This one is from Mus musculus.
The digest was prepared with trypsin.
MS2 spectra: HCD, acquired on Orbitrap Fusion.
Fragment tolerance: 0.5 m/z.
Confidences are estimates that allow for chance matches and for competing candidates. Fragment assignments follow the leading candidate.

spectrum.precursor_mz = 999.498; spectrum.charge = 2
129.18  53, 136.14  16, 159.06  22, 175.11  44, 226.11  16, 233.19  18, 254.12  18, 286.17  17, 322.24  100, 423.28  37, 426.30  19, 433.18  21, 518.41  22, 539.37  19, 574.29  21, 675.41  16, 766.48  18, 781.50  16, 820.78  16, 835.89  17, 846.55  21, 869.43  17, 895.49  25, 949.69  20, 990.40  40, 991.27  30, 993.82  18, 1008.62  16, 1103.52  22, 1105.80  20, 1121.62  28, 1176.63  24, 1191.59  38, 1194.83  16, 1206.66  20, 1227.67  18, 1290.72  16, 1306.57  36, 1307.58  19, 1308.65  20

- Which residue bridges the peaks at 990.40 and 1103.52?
  The match is leucine or isoleucine (L/I): gap 113.12, residue mass 113.08.

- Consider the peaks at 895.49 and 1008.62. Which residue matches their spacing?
  Gap 113.13: leucine or isoleucine (L/I), residue mass 113.08.

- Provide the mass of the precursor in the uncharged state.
  1996.981 Da, calculated as (m/z − 1.00728) × 2.

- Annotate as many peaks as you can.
  y1 +R 175.11, y2 +F 322.24, y3 +T 423.28, y4 +C[Trioxidation] 574.29, y5 +T 675.41, y8 +GEE 990.40, y9 +L 1103.52, b8 766.48, b9 +E 895.49, b10 +L 1008.62, b12 +GE 1194.83, b12-H2O 1176.63, y8 M+1 991.27

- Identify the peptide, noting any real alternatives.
  KVPGVTAIELGEETC[Trioxidation]TFR 90%

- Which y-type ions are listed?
  y1, y2, y3, y4, y5, y8 and y9.

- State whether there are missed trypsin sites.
  1 skipped, after K1.

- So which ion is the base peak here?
  What appears at m/z 322.24 is y2, namely the last 2 residues (FR), charge 1+.

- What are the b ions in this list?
  b8, b9, b10 and b12.